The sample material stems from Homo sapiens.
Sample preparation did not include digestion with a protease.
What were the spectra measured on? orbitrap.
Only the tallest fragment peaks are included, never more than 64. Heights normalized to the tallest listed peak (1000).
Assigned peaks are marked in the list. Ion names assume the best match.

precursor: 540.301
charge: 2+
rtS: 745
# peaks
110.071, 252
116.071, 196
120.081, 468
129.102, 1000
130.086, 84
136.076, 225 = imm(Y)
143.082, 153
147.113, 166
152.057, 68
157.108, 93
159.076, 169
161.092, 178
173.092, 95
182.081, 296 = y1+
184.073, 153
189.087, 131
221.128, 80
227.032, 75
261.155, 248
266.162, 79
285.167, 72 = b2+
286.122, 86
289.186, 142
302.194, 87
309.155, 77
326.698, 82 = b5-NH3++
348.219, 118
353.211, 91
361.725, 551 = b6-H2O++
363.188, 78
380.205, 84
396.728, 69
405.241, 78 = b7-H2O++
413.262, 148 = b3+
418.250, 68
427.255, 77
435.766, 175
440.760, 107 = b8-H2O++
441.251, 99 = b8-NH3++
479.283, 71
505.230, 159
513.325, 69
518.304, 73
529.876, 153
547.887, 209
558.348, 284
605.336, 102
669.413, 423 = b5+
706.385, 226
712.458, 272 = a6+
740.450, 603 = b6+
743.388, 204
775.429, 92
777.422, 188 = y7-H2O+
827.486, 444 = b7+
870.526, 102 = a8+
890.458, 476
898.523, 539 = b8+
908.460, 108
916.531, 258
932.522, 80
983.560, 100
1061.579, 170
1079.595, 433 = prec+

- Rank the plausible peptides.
  RQKQKASAY
Probability correct: 99%

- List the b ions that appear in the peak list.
  b2, b3, b5, b6, b7 and b8.

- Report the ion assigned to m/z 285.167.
  m/z 285.167: b2+, the first 2 residues (RQ), charge 1+.

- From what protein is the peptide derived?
  Transmembrane protein 119 (TMEM119, Q4V9L6), residues 119 to 127.

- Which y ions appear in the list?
  y1.